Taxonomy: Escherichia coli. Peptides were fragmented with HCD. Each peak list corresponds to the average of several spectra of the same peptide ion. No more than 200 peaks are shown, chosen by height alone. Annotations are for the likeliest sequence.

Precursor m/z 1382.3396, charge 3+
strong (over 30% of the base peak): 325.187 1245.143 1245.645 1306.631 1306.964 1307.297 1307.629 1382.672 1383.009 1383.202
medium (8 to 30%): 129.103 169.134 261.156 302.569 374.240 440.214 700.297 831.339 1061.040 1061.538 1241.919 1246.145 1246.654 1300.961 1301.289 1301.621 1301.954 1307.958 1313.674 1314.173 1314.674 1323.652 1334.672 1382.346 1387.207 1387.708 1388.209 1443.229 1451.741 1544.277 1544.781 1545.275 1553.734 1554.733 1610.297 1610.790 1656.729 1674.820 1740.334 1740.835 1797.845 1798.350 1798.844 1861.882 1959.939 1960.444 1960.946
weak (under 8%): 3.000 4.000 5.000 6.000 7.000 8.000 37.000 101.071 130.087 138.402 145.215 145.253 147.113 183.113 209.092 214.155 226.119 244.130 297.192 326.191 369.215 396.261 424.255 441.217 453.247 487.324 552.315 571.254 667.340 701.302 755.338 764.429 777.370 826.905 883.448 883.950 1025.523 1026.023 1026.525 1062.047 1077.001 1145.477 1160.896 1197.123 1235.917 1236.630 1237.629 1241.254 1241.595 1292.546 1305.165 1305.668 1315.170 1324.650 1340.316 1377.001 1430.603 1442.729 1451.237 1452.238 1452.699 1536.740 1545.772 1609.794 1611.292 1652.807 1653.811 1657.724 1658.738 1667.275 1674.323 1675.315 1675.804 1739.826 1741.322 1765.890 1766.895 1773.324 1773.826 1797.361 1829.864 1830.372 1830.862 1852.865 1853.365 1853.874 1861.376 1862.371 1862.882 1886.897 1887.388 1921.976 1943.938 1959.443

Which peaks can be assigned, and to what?
y1 (147.113), y2 (261.156), y3 (374.240), y4 (487.324), y7 (764.429), y12 (1323.652), y13 (1452.699), y14 (1553.734), y14^2+ (777.370), y15 (1652.807), y15^2+ (826.905), y16 (1765.890), y16^2+ (883.448), y18 (1921.976), y20^2+ (1025.523), y21^2+ (1061.040), y25^2+ (1245.143), y26^2+ (1313.674), y27^2+ (1387.207), y28^2+ (1451.237), y29^2+ (1544.277), y30^2+ (1609.794), y31^2+ (1674.323), y32^2+ (1739.826), y33^2+ (1797.361), y34^2+ (1861.376), y36^2+ (1959.443), b4 (325.187), b5 (424.255), b6 (552.315), b7 (667.340), b14 (1656.729), b20^2+ (1077.001), y1-H2O (129.103), y1-NH3 (130.087), y2-NH3 (244.130), y12-NH3 (1306.631), y25-NH3^2+ (1236.630), y26-NH3^2+ (1305.165), y28-NH3^2+ (1442.729), y34-NH3^2+ (1852.865), a2 (101.071), a4 (297.192), a5 (396.261), parent^3+ (1382.346), internal PTGI (369.215), internal PVQD (440.214), internal PVQDM (571.254), internal PVQDME (700.297), b4 13C (326.191), internal PVQD 13C (441.217), internal PVQDME 13C (701.302), y16^2+ 13C (883.950), y20^2+ 13C (1026.023), y20^2+ 13C2 (1026.525), y21^2+ 13C (1061.538), y21^2+ 13C2 (1062.047), y25^2+ 13C (1245.645), y25^2+ 13C2 (1246.145), y25^2+ 13C3 (1246.654), y26-NH3^2+ 13C (1305.668), y12-NH3 13C (1307.629), y26^2+ 13C (1314.173), y26^2+ 13C2 (1314.674), y26^2+ 13C3 (1315.170), y12 13C (1324.650), parent^3+ 13C (1382.672), parent^3+ 13C2 (1383.009), y27^2+ 13C (1387.708), y27^2+ 13C2 (1388.209), y28-NH3^2+ 13C (1443.229), y28^2+ 13C (1451.741), y28^2+ 13C2 (1452.238), y29^2+ 13C (1544.781), y29^2+ 13C2 (1545.275), y29^2+ 13C3 (1545.772), y14 13C (1554.733), y30^2+ 13C (1610.297), y30^2+ 13C2 (1610.790), y30^2+ 13C3 (1611.292), y15 13C (1653.811), b14 13C (1657.724), b14 13C2 (1658.738), y31^2+ 13C (1674.820), y31^2+ 13C2 (1675.315), y31^2+ 13C3 (1675.804), y32^2+ 13C (1740.334), y32^2+ 13C2 (1740.835), y32^2+ 13C3 (1741.322), y16 13C (1766.895), y33^2+ 13C (1797.845), y33^2+ 13C2 (1798.350), y33^2+ 13C3 (1798.844), y34-NH3^2+ 13C (1853.365), y34-NH3^2+ 13C2 (1853.874), y34^2+ 13C (1861.882), y34^2+ 13C2 (1862.371), y34^2+ 13C3 (1862.882), y36^2+ 13C (1959.939), y36^2+ 13C2 (1960.444), y36^2+ 13C3 (1960.946)

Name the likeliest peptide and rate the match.
AGVPVQDMEMWQFHPTGIAGAGVLVTEGC(cam)RGEGGYLLNK
Estimated probability: 99%

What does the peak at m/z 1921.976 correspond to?
The ion y18 accounts for m/z 1921.976: the last 18 residues (GVLVTEGCRGEGGYLLNK), charge 1+.

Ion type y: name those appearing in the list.
y1, y2, y3, y4, y7, y12, y13, y14, y15, y16, y18, y20, y21, y25, y26, y27, y28, y29, y30, y31, y32, y33, y34 and y36.

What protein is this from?
Succinate dehydrogenase flavoprotein subunit (sdhA, P0AC41), residues 229 to 267.

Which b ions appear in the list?
b4, b5, b6, b7, b14 and b20.